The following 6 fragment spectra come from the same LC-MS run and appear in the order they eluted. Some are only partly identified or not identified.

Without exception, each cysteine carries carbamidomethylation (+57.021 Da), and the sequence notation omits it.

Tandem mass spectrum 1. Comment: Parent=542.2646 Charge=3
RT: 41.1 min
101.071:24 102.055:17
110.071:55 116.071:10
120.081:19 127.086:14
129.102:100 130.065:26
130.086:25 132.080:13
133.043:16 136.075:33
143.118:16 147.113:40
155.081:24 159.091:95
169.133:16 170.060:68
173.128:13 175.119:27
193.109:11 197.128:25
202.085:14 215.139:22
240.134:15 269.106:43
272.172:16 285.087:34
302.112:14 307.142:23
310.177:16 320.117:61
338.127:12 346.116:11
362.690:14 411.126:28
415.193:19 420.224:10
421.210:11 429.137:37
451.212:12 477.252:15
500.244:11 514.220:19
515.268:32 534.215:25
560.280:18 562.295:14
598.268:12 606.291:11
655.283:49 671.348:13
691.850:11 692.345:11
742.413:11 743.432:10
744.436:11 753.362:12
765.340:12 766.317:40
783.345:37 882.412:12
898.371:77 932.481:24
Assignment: REEQKAEFEGLCK via the M+1 peak - 90%
Marked peaks: 147.113 is y1, 307.142 is y2, 420.224 is y3, 477.252 is y4, 606.291 is y5, 753.362 is y6, 882.412 is y7, 415.193 is b3, 671.348 is b5, 129.102 is y1-H2O, 130.086 is y1-NH3, 362.690 is b6-H2O^2, 101.071 is Q immonium, 102.055 is E immonium, 120.081 is F immonium, 133.043 is C(cam) immonium

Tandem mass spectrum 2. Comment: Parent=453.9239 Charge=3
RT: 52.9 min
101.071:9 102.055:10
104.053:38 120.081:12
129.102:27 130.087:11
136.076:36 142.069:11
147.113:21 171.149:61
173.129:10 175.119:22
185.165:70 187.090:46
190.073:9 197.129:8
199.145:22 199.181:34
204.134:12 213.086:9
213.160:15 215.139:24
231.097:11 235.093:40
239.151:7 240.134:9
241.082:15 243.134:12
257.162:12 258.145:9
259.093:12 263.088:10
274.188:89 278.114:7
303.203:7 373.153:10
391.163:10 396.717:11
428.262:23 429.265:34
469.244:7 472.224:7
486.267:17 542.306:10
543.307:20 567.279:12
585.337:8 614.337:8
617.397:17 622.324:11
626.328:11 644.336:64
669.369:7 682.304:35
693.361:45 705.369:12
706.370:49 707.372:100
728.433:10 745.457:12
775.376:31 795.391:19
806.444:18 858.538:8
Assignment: IEEELQTLQKK via the M+1 peak - 85%
Marked peaks: 147.113 is y1, 617.397 is y5, 745.457 is y6, 858.538 is y7, 243.134 is b2, 129.102 is y1-H2O, 130.087 is y1-NH3, 728.433 is y6-NH3, 614.337 is y10-H2O^2, 215.139 is a2, 101.071 is Q immonium, 102.055 is E immonium

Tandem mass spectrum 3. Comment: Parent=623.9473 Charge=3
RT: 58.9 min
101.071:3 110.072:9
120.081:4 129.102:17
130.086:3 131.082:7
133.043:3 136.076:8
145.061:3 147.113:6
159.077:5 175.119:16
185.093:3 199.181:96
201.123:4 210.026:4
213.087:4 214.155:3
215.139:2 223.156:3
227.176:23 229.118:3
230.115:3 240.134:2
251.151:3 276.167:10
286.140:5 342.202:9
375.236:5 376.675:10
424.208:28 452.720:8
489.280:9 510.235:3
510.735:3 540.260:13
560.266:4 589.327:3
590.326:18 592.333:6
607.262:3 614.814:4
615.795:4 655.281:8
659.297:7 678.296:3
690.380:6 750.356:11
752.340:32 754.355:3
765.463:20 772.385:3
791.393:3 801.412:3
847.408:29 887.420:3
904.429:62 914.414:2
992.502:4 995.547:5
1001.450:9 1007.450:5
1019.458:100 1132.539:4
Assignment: SADKAGELSGSDPDYAMR - 90%
Marked peaks: 175.119 is y1, 540.260 is y4, 655.281 is y5, 752.340 is y6, 376.675 is y6^2, 159.077 is b2, 659.297 is b7, 772.385 is b8, 131.082 is a2, 136.076 is Y immonium

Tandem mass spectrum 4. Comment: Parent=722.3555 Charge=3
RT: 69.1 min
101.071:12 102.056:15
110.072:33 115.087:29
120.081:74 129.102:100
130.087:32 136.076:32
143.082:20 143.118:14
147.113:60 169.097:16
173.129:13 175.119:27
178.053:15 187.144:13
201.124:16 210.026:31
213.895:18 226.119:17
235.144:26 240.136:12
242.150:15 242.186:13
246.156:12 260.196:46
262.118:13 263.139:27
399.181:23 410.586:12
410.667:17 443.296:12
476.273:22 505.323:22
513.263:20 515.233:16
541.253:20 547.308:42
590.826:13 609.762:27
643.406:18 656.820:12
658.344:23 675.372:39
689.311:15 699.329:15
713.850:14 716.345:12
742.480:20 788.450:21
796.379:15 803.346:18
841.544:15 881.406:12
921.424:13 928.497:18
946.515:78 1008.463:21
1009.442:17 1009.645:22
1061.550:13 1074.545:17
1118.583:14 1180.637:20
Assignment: AAFNHFDKDGN[Deamidated]GTIQASELK via the M+1 peak - 70% or AAFNHFDKDGNGTIQASELK via the M+2 peak - 20%
Marked peaks (best match): 147.113 is y1, 260.196 is y2, 476.273 is y4, 547.308 is y5, 675.372 is y6, 788.450 is y7, 946.515 is y9, 1061.550 is y10, 1118.583 is y11, 143.082 is b2, 541.253 is b5, 803.346 is b7, 609.762 is b11^2, 129.102 is y1-H2O, 130.087 is y1-NH3, 242.186 is y2-H2O, 658.344 is y6-NH3, 928.497 is y9-H2O, 515.233 is b9-NH3^2, 115.087 is a2, 716.345 is p-NH3^3, 242.150 is internal IQ, 262.118 is internal FN, 101.071 is Q immonium, 102.056 is E immonium, 110.072 is H immonium, 120.081 is F immonium

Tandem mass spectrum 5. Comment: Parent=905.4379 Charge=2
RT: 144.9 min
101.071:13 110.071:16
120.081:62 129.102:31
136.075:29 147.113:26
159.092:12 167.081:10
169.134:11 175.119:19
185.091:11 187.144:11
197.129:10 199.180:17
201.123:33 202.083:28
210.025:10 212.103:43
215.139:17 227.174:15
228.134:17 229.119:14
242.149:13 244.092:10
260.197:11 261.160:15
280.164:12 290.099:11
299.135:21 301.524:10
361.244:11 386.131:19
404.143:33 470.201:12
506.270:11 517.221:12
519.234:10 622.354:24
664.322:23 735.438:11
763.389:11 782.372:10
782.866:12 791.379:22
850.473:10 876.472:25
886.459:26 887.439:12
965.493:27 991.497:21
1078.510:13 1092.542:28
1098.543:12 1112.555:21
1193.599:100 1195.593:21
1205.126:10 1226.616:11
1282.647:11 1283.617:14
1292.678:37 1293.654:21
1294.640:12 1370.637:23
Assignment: NSSDLVTTDLVTAMWR via the M+1 peak - 90%
Marked peaks: 175.119 is y1, 664.322 is y5, 763.389 is y6, 876.472 is y7, 991.497 is y8, 1092.542 is y9, 1193.599 is y10, 1292.678 is y11, 202.083 is b2, 404.143 is b4, 517.221 is b5, 386.131 is b4-H2O, 290.099 is internal SSD, 159.092 is W immonium

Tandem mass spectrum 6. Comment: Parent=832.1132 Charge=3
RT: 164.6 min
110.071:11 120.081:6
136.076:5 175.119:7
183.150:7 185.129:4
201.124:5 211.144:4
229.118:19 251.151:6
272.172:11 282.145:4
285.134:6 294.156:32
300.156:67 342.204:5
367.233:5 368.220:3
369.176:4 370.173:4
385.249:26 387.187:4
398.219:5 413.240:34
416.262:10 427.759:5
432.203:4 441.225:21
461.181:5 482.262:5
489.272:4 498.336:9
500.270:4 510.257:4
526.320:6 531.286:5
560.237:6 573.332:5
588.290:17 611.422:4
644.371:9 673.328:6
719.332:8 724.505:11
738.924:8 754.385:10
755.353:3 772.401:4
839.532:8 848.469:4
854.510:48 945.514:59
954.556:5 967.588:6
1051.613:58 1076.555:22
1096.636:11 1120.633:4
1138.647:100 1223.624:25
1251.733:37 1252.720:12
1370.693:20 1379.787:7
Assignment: SGGCVVLVGMGPPSVELPIIDAAVR via the M+1 peak - 99%
Marked peaks: 175.119 is y1, 416.262 is y4, 531.286 is y5, 644.371 is y6, 854.510 is y8, 427.759 is y8^2, 967.588 is y9, 1096.636 is y10, 1379.787 is y13, 738.924 is y14^2, 461.181 is b5, 673.328 is b7, 772.401 is b8, 754.385 is b8-H2O

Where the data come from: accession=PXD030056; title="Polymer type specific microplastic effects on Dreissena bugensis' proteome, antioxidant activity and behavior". The sample was prepared from Dreissena rostriformis bugensis. Recorded for this sample: material: digestive gland. Protease used: trypsin. Instrument used: Q Exactive HF-X.